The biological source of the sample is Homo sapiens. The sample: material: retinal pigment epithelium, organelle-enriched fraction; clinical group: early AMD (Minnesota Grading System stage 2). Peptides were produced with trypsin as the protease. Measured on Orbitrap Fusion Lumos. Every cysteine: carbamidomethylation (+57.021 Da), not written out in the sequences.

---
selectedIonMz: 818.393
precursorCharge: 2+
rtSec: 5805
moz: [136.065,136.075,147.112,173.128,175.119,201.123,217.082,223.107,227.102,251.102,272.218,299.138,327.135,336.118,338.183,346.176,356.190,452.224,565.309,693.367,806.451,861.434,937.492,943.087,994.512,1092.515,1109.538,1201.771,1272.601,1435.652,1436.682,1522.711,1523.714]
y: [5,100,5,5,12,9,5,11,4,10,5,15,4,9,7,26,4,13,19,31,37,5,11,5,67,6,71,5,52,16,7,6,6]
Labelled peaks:
y1 +R: 175.119
y2 +Y: 338.183
y3 +N: 452.224
y4 +L: 565.309
y5 +Q: 693.367
y6 +I: 806.451
y7 +M: 937.492
y8 +G: 994.512
y9 +D: 1109.538
y10 +Y: 1272.601
y12 +SY: 1522.711
b2 +LS: 201.123
y9-NH3: 1092.515
b3-H2O: 346.176
a2: 173.128
internal-SY-CO: 223.107
internal-SY: 251.102
internal-YY-CO: 299.138
internal-YY: 327.135
internal-YDG: 336.118
internal-QLN: 356.190
imm Y: 136.075
y12 isotope: 1523.714
Peptide call: LSYYDGMIQLNYR
Match confidence: firm
Explained intensity: 90%; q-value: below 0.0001; Protein: Cation-independent mannose-6-phosphate receptor (IGF2R, P11717); Observed mass: 1634.771 Da; Residues whose order the peaks leave open: none